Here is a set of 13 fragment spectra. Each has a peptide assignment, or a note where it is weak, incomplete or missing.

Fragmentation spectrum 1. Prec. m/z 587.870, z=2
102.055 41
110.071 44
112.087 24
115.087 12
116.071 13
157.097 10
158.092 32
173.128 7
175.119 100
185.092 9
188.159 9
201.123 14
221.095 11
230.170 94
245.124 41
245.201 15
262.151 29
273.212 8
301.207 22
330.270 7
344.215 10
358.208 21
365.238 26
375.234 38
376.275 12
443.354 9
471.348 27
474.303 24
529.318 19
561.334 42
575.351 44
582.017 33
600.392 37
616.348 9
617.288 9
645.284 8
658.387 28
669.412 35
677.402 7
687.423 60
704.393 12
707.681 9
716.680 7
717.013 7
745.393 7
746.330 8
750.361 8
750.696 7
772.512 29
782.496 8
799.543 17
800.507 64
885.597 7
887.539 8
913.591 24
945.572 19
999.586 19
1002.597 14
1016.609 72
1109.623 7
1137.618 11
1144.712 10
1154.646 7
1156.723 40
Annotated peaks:
102.055: immonium E
112.087: immonium R-NH3
158.092: y1-NH3
173.128: int(SL-CO)
175.119: y1
201.123: int(SL)
230.170: cleaved tag
245.124: y2-NH3
262.151: y2
330.270: a1
344.215: b4++
358.208: y3-NH3
375.234: y3
443.354: a2
471.348: b2
575.351: y5
600.392: b3
669.412: b4-H2O
687.423: b4
704.393: y6
772.512: a5
782.496: b5-H2O
800.507: b5
885.597: a6
913.591: b6
Best match: K(+229.16)IESLLSR
Assignment confidence: uncertain
Other possibilities: (+229.16)-KIESLLSR, outside chance
Too few site-determining ions to place the modification firmly.

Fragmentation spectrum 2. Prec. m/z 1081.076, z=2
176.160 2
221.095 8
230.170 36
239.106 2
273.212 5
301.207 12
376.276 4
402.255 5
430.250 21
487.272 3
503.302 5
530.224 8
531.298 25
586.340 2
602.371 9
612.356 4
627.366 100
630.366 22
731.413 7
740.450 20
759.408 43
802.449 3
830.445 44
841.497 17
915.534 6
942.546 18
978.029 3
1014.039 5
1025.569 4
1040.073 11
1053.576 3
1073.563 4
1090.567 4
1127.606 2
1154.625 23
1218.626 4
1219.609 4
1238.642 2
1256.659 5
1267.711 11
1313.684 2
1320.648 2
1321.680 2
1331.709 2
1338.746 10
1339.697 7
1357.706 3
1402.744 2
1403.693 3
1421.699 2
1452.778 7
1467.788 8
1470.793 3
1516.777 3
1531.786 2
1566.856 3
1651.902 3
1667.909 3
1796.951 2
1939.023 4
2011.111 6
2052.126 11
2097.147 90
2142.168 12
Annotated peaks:
230.170: cleaved tag
273.212: a1
301.207: b1
376.276: y1
402.255: a2
430.250: b2
503.302: a3
531.298: b3
602.371: a4
612.356: b4-H2O
627.366: y4
630.366: b4
731.413: a5
740.450: y5
759.408: b5
802.449: a6
830.445: b6
841.497: y6
942.546: y7
1053.576: y8-H2O
1090.567: b8
1154.625: y9-CH4SO
1218.626: y9
1219.609: b9
1256.659: b10-CH4SO
1267.711: y10-CH4SO
1320.648: b10
1331.709: y10
1338.746: y11-CH4SO
1357.706: b11-CH4SO
1402.744: y11
1403.693: b11-H2O
1421.699: b11
1467.788: y12-CH4SO
1470.793: b12-CH4SO
1516.777: b12-H2O
1531.786: y12
1566.856: y13-CH4SO
1667.909: y14-CH4SO
1796.951: y15-CH4SO
Best match: (+229.16)-AETVEALM(+15.99)ETTLPN(-17.03)GK(+229.16)
Assignment confidence: favoured

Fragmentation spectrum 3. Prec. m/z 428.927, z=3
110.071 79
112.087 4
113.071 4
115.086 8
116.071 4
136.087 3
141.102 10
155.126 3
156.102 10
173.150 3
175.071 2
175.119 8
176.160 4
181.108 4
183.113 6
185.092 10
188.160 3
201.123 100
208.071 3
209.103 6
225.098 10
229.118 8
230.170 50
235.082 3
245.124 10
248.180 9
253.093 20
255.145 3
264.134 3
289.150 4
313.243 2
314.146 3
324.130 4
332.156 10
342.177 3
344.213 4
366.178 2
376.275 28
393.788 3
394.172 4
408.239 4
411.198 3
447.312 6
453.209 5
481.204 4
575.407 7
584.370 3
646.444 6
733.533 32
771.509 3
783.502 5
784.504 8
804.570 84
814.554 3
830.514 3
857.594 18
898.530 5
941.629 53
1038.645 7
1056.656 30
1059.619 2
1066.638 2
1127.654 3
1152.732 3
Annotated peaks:
110.071: immonium H
181.108: int(HA-CO)
201.123: a2
209.103: int(HA)
225.098: int(DH-CO)
229.118: b2
230.170: cleaved tag
253.093: int(DH)
324.130: int(DHA)
366.178: int(IDH)
376.275: y1
453.209: a4
481.204: b4
733.533: y2
804.570: y3
941.629: y4
1038.645: y5-H2O
1056.656: y5
Best match: DIDHAK(+229.16)K(+229.16)
Assignment confidence: probable
Mods: a TMT 6/10/11-plex tag on K6 and a TMT 6/10/11-plex tag on K7
Intensity explained: 70%
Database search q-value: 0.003
Organism: Staphylococcus aureus

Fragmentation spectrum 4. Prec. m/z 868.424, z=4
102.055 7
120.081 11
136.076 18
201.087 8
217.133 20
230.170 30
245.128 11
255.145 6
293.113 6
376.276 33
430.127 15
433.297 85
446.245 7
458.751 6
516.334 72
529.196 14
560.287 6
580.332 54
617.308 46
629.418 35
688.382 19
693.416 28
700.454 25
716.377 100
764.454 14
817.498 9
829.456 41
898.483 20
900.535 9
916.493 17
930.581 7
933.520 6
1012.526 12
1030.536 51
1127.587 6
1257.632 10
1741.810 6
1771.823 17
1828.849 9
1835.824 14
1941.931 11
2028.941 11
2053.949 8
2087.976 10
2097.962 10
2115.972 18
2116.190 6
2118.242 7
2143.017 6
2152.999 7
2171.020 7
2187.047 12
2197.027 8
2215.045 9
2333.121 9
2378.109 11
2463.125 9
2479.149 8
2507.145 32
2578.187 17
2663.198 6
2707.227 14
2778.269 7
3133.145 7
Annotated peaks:
102.055: immonium E
120.081: immonium F
136.076: immonium Y
201.087: int(EA)
217.133: int(PF-CO)
230.170: cleaved tag
245.128: int(PF)
293.113: int(YE)
376.276: y1
433.297: y2
446.245: b2
516.334: y3-CH4SO
560.287: b3
580.332: y3
617.308: b4
629.418: y4-CH4SO
688.382: a5
693.416: y4
700.454: y5-CH4SO
716.377: b5
764.454: y5
829.456: b6
898.483: b7-H2O
900.535: y7-CH4SO
916.493: b7
1012.526: b8-H2O
1030.536: b8
1127.587: b9
1257.632: b10-NH3
1771.823: y14-CH4SO
1835.824: y14
2028.941: b16
2087.976: a17
2097.962: b17-H2O
2115.972: b17
2187.047: a18
2197.027: y17
2215.045: b18
2378.109: b19
2479.149: a20
2507.145: b20
2578.187: b21
2707.227: b22
2778.269: b23
Best match: (+229.16)-SENGVISNPFFLTPEESVYEAEALM(+15.99)GK(+229.16) + a calcium ion in place of two protons (+37.947 Da) (site open)
Assignment confidence: probable
Organism: Staphylococcus aureus

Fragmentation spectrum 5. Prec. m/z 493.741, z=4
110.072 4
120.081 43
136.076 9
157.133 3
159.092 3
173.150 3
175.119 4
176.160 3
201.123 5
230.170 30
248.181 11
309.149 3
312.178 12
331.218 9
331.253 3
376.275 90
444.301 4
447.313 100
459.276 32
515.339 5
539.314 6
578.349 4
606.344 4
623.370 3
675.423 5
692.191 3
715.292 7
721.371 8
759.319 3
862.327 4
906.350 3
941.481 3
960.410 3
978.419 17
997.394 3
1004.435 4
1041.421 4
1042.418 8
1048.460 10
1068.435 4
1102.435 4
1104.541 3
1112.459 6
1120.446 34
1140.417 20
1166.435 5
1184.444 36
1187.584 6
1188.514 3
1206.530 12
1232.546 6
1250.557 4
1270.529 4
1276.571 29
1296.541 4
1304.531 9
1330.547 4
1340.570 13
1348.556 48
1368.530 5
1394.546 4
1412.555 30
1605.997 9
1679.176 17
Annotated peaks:
120.081: immonium F
136.076: immonium Y
230.170: cleaved tag
331.218: b1
376.275: y1
447.313: y2
459.276: b3
578.349: a4
606.344: b4
675.423: y4
721.371: b5
941.481: y6
1104.541: y7
1120.446: b8-CH4SO
1166.435: b8-H2O
1184.444: b8
1187.584: y8-CH4SO
1348.556: b10-CH4SO
1394.546: b10-H2O
1412.555: b10
Best match: (+229.16)-TAGFDM(+15.99)YDLDLAK(+229.16) with a calcium ion in place of two protons (+37.947 Da); the site is not settled
Assignment confidence: probable

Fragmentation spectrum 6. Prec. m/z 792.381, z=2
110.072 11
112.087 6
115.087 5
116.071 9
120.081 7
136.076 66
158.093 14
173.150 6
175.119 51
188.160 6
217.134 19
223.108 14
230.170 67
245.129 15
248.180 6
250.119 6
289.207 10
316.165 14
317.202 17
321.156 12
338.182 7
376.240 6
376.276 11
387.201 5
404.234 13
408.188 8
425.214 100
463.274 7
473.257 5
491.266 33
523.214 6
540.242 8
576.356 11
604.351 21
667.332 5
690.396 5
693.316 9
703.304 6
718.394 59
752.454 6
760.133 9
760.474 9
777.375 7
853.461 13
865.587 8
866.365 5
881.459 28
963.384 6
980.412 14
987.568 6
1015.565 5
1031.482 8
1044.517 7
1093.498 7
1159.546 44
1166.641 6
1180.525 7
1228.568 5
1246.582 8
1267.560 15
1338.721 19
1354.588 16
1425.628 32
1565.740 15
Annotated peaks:
112.087: immonium R-NH3
136.076: immonium Y
158.093: y1-NH3
175.119: y1
230.170: cleaved tag
289.207: a1
317.202: b1
321.156: y2-NH3
338.182: y2
376.240: a2
404.234: b2
408.188: y3-NH3
425.214: y3
463.274: a3
473.257: b3-H2O
491.266: b3
523.214: y4-NH3
540.242: y4
576.356: a4
604.351: b4
690.396: a5
703.304: y5
718.394: b5
853.461: a6
866.365: y6
881.459: b6
963.384: y7-NH3
980.412: y7
1044.517: b7
1093.498: y8
1159.546: b8
1180.525: y9
1228.568: b9-H2O
1246.582: b9
1267.560: y10
Best match: (+229.16)-SSSINYYDSYR
Assignment confidence: secure
Mods: a TMT 6/10/11-plex tag on the N-terminus
Intensity explained: 71%
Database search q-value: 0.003
Organism: Staphylococcus aureus

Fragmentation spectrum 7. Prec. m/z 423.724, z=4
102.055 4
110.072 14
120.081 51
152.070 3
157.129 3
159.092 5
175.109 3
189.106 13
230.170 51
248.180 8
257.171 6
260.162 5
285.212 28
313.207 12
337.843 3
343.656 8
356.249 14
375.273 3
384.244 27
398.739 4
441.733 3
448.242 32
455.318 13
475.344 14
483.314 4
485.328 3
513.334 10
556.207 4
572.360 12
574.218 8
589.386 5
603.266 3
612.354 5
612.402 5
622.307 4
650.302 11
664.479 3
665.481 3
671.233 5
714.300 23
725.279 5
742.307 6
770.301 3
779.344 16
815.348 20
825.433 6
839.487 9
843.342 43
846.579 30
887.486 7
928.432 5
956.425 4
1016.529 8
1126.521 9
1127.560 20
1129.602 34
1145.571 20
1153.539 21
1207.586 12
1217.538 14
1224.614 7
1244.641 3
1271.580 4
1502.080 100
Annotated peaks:
102.055: immonium E
120.081: immonium F
230.170: cleaved tag
384.244: b2-CH4SO
448.242: b2
475.344: y2
483.314: b3-CH4SO
572.360: y3-NH3
589.386: y3
650.302: b4-CH4SO
714.300: b4
779.344: b5-CH4SO
815.348: a5
843.342: b5
928.432: a6
956.425: b6
1127.560: y7-H2O
1145.571: y7
1153.539: b8-CH4SO
1217.538: b8
1244.641: y8
Best match: (+229.16)-M(+15.99)AVEEIFNVK(+229.16), carrying a calcium ion in place of two protons (+37.947 Da) at an undetermined site
Assignment confidence: probable
Organism: Staphylococcus aureus

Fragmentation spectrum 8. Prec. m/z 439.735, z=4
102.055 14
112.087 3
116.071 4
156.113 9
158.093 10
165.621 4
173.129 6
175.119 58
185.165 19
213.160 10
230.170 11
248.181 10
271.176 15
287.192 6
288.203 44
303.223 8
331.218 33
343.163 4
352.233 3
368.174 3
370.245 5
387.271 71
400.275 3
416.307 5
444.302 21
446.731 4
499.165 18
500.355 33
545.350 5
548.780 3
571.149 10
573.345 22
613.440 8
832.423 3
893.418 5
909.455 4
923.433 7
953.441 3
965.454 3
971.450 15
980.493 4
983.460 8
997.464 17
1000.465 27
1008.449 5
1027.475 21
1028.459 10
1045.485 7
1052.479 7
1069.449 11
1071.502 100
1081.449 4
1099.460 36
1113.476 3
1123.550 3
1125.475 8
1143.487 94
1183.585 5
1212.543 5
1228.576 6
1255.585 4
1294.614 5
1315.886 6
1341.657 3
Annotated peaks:
102.055: immonium E
112.087: immonium R-NH3
158.093: y1-NH3
175.119: y1
185.165: int(LV-CO)
213.160: int(LV)
230.170: cleaved tag
271.176: y2-NH3
288.203: y2
303.223: a1
331.218: b1
370.245: y3-NH3
387.271: y3
416.307: a2
444.302: b2
500.355: y4
545.350: a3
548.780: y9++
573.345: b3
613.440: y5
965.454: y8-H2O
983.460: y8
1125.475: b8-H2O
1143.487: b8
1183.585: y10
1294.614: y11-H2O
Best match: (+229.16)-TLESIGC(+57.02)DLLVIR plus a calcium ion in place of two protons (+37.947 Da), site not determined
Assignment confidence: probable
Organism: Staphylococcus aureus

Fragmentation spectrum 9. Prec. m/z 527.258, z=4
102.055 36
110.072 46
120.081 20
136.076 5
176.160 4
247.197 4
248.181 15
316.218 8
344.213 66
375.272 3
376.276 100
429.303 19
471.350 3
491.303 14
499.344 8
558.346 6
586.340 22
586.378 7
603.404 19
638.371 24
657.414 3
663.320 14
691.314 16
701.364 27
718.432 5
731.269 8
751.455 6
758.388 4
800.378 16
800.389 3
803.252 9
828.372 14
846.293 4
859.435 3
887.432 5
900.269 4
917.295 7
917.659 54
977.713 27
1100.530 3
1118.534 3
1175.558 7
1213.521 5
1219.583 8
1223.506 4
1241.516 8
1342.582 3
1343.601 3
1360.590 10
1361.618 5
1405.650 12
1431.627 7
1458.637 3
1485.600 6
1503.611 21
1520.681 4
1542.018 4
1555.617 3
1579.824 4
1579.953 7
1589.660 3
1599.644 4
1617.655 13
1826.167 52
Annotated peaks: nothing assigned
Best match: no peptide assigned

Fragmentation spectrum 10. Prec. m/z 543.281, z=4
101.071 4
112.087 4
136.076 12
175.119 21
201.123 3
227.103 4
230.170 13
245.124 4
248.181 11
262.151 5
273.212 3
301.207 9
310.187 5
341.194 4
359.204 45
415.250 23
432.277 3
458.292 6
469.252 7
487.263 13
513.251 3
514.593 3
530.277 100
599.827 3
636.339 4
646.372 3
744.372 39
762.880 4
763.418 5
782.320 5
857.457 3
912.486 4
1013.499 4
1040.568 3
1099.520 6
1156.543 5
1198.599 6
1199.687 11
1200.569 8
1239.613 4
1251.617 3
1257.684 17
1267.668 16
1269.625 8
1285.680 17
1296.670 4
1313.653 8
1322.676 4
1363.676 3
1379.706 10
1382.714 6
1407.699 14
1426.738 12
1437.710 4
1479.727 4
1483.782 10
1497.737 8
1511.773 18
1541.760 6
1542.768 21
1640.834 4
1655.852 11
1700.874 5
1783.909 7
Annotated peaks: nothing assigned
Best match: unidentified

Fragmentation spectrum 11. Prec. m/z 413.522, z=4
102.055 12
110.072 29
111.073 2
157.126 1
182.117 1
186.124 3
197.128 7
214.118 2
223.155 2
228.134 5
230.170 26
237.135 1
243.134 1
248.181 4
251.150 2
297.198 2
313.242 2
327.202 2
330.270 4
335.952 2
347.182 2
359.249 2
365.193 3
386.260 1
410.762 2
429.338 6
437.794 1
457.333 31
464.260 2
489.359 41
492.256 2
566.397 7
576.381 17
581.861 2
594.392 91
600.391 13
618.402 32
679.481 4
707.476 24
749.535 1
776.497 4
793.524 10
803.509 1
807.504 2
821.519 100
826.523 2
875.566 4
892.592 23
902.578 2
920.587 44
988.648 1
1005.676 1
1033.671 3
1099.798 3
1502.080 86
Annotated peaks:
102.055: immonium E
110.072: immonium H
111.073: immonium H M+1
186.124: int(NV-CO)
214.118: int(NV)
223.155: int(HI-CO)
228.134: int(IN)
230.170: cleaved tag
237.135: int(VH)
243.134: int(IE)
251.150: int(HI)
327.202: int(INV)
330.270: a1
359.249: y1-NH3
365.193: int(HIN)
429.338: a2
457.333: b2
464.260: int(VHIN)
489.359: y2
566.397: a3
576.381: b3-H2O
581.861: b8++
594.392: b3
600.391: y3-H2O
618.402: y3
679.481: a4
707.476: b4
793.524: a5
803.509: b5-H2O
821.519: b5
892.592: a6
902.578: b6-H2O
920.587: b6
1005.676: a7
1033.671: b7
Best match: K(+229.16)VHINVIEIK(+229.16)
Assignment confidence: probable
Mods: a TMT 6/10/11-plex tag on K1 and a TMT 6/10/11-plex tag on K10
Intensity explained: 81%
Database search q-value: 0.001
Organism: Staphylococcus aureus

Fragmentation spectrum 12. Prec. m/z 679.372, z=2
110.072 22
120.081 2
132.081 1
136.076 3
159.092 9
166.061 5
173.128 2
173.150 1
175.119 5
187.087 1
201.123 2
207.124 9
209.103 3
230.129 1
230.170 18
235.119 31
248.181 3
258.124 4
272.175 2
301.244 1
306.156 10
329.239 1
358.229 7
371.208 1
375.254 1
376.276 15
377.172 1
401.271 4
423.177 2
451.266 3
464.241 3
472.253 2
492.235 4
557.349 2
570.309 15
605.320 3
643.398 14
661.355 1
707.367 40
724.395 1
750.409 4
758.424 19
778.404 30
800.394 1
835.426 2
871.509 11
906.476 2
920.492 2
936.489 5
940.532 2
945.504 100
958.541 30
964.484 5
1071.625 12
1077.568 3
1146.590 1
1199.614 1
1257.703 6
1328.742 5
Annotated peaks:
136.076: immonium Y
175.119: y1
230.170: cleaved tag
301.244: a1
329.239: b1
451.266: y3
557.349: b3
800.394: y6
906.476: b6
Best match: (+229.16)-VLDYADYIR isolated at M+1
Assignment confidence: outside chance

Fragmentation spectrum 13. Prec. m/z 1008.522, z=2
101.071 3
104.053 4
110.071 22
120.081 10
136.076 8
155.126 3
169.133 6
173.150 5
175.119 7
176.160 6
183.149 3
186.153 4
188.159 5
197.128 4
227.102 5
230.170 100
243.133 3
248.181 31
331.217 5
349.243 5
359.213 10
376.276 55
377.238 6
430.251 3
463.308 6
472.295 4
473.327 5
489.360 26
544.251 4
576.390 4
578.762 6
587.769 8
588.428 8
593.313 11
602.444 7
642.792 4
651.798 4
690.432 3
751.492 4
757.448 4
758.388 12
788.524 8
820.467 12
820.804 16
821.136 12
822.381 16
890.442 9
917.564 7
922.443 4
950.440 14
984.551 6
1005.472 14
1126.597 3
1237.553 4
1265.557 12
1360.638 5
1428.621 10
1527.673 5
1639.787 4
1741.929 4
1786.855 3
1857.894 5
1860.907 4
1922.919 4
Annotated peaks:
104.053: immonium M
120.081: immonium F
136.076: immonium Y
230.170: cleaved tag
349.243: a1
376.276: y1
377.238: b1
489.360: y2
588.428: y3
593.313: b3
751.492: y4
890.442: b6
1005.472: b7
1126.597: y7
1237.553: a9
1265.557: b9
1428.621: b10
Best match: (+229.16)-FTDISD(-18.01)DMEYVLK(+229.16)
Assignment confidence: favoured
Other possibilities: (+229.16)-FTDIS(-18.01)DDMEYVLK(+229.16), outside chance
Too few site-determining ions to place the modification firmly.

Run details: The sample is from Staphylococcus aureus. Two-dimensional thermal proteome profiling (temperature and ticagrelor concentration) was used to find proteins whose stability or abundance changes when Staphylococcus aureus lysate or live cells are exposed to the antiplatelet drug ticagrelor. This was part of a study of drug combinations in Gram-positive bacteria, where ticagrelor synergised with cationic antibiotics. Digestion of the proteins employed trypsin. The instrument used was Q Exactive.